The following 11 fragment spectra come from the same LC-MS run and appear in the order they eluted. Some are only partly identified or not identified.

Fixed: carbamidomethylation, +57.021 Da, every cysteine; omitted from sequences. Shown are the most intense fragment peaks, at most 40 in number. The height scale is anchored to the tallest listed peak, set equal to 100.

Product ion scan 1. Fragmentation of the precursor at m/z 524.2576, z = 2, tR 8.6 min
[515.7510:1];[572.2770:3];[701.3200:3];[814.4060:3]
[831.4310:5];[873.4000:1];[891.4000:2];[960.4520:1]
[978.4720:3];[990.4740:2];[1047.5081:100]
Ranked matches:
  SELEEERR (0.90)
Error: +1.3 ppm; Explained intensity: 94%; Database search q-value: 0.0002; Order not shown by the fragments: S1-E2, L3-R7
Explained peaks: 515.7510 = precursor-NH3²⁺ | 572.2770 = y4-NH3 | 701.3200 = y5-NH3 | 814.4060 = y6-NH3 | 831.4310 = y6 | 873.4000 = b7 | 1047.5081 = precursor

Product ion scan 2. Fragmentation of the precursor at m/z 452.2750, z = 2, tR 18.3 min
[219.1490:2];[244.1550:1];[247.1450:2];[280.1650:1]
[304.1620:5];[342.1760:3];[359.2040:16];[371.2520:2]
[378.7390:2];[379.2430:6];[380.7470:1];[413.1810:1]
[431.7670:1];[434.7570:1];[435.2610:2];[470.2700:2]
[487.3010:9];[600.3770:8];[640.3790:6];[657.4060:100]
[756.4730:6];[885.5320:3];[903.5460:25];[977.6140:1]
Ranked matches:
  FVGLKPSR (0.99)
Error: +1.8 ppm; Explained intensity: 90%; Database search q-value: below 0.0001; Order not shown by the fragments: P6-R8
Explained peaks: 219.1490 = a2 | 244.1550 = y4²⁺ | 247.1450 = b2 | 304.1620 = b3 | 342.1760 = y3-NH3 | 359.2040 = y3 | 378.7390 = y7²⁺ | 470.2700 = y4-NH3 | 487.3010 = y4 | 600.3770 = y5 | 640.3790 = y6-NH3 | 657.4060 = y6 | 756.4730 = y7 | 903.5460 = precursor

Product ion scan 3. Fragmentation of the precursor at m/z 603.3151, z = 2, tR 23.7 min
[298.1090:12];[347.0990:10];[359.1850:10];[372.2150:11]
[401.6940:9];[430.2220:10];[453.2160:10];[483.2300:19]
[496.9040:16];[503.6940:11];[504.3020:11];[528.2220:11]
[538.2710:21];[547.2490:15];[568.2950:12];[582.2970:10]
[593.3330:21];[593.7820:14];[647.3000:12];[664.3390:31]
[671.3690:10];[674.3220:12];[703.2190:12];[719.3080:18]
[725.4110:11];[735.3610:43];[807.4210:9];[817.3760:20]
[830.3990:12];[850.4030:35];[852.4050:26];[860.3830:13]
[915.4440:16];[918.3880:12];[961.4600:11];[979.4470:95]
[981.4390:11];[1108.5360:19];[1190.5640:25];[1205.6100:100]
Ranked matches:
  LIEDAQM[+15.9949]LEK (0.90)
Error: +12.2 ppm; Explained intensity: 40%; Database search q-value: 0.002; Protein: 3-methyl-2-oxobutanoate hydroxymethyltransferase (panB, A5FAQ5); Species: Flavobacterium johnsoniae; Order not shown by the fragments: D4-A5, Q6-M7, L8-K10
Explained peaks: 359.1850 = y6-H2O²⁺ | 372.2150 = y3-NH3 | 664.3390 = y5 | 817.3760 = b7 | 850.4030 = y7 | 915.4440 = y8-CH4SO | 979.4470 = y8 | 1205.6100 = precursor

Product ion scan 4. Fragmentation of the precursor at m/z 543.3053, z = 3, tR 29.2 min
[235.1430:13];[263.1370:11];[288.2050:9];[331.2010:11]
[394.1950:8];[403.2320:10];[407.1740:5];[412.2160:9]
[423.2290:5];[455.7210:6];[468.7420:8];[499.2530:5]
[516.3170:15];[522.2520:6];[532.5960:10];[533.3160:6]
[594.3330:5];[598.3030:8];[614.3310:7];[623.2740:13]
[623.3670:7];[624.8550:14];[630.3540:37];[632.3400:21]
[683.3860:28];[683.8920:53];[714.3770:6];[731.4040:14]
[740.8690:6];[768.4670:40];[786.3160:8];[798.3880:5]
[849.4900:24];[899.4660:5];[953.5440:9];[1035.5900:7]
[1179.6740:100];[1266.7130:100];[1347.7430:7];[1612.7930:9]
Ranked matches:
  YVVSPEGKPLGGLPSK (0.90)
Error: -2.5 ppm; Explained intensity: 48%; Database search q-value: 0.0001; Order not shown by the fragments: Y1-V2, P5-K8, P9-L13, P14-K16
Explained peaks: 235.1430 = a2 | 263.1370 = b2 | 331.2010 = y3 | 624.8550 = y13-H2O²⁺ | 683.3860 = y14²⁺ | 768.4670 = y8 | 1179.6740 = y12 | 1266.7130 = y13 | 1347.7430 = y14-H2O

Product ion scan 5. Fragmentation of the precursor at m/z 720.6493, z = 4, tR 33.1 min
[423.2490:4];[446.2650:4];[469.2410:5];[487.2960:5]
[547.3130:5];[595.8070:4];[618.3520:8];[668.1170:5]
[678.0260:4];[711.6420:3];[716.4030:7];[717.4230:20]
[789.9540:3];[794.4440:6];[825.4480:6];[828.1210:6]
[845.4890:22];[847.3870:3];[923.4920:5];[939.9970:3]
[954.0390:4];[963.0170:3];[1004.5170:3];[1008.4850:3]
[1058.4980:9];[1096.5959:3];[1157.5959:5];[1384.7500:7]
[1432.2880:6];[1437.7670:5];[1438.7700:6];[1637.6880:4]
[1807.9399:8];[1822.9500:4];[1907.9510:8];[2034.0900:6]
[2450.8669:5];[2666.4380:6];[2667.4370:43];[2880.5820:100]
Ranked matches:
  IVGETGGKDFIIAHPSANVKQVATGITR (0.90)
Error: +0.6 ppm; Explained intensity: 41%; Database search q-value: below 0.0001; Protein: L-glutamate gamma-semialdehyde dehydrogenase (SAMN05444388_101152, A0A1M5FX64); Species: Flavobacterium johnsoniae; Order not shown by the fragments: I1-V2, G3-F10, P15-N18, G25-R28
Explained peaks: 423.2490 = y8²⁺ | 446.2650 = y4 | 469.2410 = internal PSANV | 487.2960 = y9²⁺ | 547.3130 = y5 | 618.3520 = y6 | 716.4030 = precursor-NH3⁴⁺ | 717.4230 = y7 | 789.9540 = y15²⁺ | 825.4480 = y16²⁺ | 845.4890 = y8 | 1004.5170 = b10 | 1438.7700 = b14 | 1807.9399 = b18 | 2667.4370 = y26

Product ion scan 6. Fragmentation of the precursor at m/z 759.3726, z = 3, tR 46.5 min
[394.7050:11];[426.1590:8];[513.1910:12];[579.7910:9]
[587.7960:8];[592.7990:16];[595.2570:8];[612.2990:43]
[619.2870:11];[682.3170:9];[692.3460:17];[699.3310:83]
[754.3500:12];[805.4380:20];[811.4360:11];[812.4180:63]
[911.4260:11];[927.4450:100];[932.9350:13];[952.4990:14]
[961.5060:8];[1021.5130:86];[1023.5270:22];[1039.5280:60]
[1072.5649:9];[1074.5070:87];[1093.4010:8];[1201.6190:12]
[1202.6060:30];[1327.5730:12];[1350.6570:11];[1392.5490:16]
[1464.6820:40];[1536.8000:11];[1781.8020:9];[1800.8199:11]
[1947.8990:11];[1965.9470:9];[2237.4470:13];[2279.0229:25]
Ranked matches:
  YAIKPMTFSYFDLSTNSYK (0.99)
Error: +3.9 ppm; Explained intensity: 71%; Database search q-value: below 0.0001; Protein: Oxygen tolerance (SAMN05444388_10993, A0A1M5S1N8); Species: Flavobacterium johnsoniae; Order not shown by the fragments: Y1-A2, I3-K4, P5-T7, T15-K19
Explained peaks: 394.7050 = b7-NH3²⁺ | 592.7990 = b10-H2O²⁺ | 612.2990 = y5 | 619.2870 = y10²⁺ | 682.3170 = y6-NH3 | 699.3310 = y6 | 805.4380 = b7 | 812.4180 = y7 | 927.4450 = y8 | 952.4990 = b8 | 1021.5130 = y17²⁺ | 1039.5280 = b9 | 1074.5070 = y9 | 1202.6060 = b10 | 1464.6820 = b12 | 1800.8199 = y15

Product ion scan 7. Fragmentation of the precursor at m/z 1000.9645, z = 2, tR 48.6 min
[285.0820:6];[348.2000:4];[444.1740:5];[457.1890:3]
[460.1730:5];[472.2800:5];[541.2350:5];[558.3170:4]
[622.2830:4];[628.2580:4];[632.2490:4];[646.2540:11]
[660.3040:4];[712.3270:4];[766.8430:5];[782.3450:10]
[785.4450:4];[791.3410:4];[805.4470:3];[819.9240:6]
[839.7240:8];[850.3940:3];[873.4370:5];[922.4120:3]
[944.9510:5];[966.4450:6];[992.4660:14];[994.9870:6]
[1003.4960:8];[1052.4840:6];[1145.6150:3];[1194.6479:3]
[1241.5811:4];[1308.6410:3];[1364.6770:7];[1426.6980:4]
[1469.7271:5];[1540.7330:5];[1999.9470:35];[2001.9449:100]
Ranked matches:
  LCGSGGGGYILGFTEDLER (0.60)
  another sequence or form (0.40)
Explained peaks: 457.1890 = b5-H2O | 628.2580 = b8-H2O | 646.2540 = b8 | 922.4120 = b10 | 966.4450 = y8 | 992.4660 = precursor-NH3²⁺ | 1469.7271 = y13

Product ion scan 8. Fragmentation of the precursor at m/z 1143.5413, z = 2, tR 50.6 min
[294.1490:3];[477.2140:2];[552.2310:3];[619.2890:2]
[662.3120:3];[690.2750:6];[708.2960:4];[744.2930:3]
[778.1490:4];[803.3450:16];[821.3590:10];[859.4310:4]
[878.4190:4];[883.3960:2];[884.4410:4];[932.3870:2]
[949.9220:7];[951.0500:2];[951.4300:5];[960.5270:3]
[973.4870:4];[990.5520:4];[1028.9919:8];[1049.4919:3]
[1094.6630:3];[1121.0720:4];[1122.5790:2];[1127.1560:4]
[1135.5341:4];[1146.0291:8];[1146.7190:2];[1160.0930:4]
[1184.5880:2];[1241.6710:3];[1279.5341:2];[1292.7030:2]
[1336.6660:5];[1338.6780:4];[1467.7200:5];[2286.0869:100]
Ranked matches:
  ETGSFDAIEVDDNLEVYLEK (0.90)
Error: +4.1 ppm; Explained intensity: 20%; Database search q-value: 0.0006; Protein: Putative auto-transporter adhesin, head GIN domain (SAMN05444388_103180, A0A1M5KRB3); Species: Flavobacterium johnsoniae; Order not shown by the fragments: E1-A7, N13-K20
Explained peaks: 619.2890 = y10²⁺ | 690.2750 = b7-H2O | 708.2960 = b7 | 803.3450 = b8-H2O | 821.3590 = b8 | 932.3870 = b9-H2O | 1049.4919 = b10 | 1122.5790 = y9 | 1279.5341 = b12 | 1336.6660 = y11

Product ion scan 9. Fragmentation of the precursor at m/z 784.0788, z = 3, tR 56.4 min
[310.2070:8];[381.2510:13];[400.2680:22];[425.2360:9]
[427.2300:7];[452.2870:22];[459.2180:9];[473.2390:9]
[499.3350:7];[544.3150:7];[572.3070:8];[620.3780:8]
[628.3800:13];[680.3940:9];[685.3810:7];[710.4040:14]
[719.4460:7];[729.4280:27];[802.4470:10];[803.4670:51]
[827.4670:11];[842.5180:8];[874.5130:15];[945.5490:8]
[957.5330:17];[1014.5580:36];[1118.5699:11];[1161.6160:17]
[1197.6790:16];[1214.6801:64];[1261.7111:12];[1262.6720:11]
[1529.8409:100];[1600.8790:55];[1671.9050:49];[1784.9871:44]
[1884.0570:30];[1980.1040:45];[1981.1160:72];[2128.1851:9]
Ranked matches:
  ISMLGFDSVSVPATAAPMTITLK (0.60)
  another sequence or form (0.40)
Explained peaks: 427.2300 = b4-H2O | 803.4670 = y7 | 874.5130 = y8 | 945.5490 = y9 | 1118.5699 = b11-H2O | 1214.6801 = y12

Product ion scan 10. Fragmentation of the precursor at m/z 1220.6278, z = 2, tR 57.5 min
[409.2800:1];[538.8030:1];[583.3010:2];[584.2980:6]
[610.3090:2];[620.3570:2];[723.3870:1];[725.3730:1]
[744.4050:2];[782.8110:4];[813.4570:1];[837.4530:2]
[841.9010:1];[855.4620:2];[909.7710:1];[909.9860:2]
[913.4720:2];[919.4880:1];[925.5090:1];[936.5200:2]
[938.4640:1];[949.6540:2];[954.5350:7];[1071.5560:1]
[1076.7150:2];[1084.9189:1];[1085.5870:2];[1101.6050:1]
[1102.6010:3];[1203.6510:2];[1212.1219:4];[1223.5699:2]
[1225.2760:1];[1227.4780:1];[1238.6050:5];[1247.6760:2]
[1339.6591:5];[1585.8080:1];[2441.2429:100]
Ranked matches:
  LQLNDASLVFTPESSAALGFGFR (0.90)
Error: -1.0 ppm; Explained intensity: 21%; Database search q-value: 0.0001; Protein: Elongation factor 4 (lepA, A5FLU8); Species: Flavobacterium johnsoniae; Order not shown by the fragments: L1-D5, A6-L8, P12-L18, G19-R23
Explained peaks: 583.3010 = y5 | 584.2980 = b5 | 837.4530 = b8-H2O | 855.4620 = b8 | 936.5200 = b9-H2O | 954.5350 = b9 | 1101.6050 = b10 | 1212.1219 = precursor-NH3²⁺ | 1238.6050 = y12 | 1339.6591 = y13 | 1585.8080 = y15

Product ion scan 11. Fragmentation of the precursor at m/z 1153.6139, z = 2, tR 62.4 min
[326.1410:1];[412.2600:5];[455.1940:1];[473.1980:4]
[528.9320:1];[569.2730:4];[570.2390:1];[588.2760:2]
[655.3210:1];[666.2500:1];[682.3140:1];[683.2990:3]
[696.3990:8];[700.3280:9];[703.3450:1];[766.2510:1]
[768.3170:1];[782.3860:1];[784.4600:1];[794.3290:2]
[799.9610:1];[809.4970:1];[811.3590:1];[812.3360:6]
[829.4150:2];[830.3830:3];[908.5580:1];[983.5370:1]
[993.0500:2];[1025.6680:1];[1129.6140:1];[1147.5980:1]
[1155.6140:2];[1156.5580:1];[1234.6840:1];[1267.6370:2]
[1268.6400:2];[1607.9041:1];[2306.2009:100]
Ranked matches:
  NQTENIEPLLDMVIANVPAPK (0.90)
Error: +6.3 ppm; Explained intensity: 79%; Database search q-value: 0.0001; Protein: Large ribosomal subunit assembly factor BipA (bipA, A0A1M5JGF5); Species: Flavobacterium johnsoniae; Order not shown by the fragments: N1-E4, N5-I6, E7-D11, A15-V17, P18-K21
Explained peaks: 326.1410 = b3-H2O | 412.2600 = y4 | 455.1940 = b4-H2O | 473.1980 = b4 | 682.3140 = b6-H2O | 683.2990 = b6-NH3 | 696.3990 = y7 | 700.3280 = b6 | 809.4970 = y8 | 811.3590 = b7-H2O | 812.3360 = b7-NH3 | 908.5580 = y9 | 1267.6370 = b11 | 1268.6400 = b11 iso1 | 2306.2009 = precursor

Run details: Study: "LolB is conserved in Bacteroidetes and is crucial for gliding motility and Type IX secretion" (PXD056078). Taxonomy: Flavobacterium johnsoniae. Proteins were digested with trypsin. These spectra were measured on timsTOF Pro.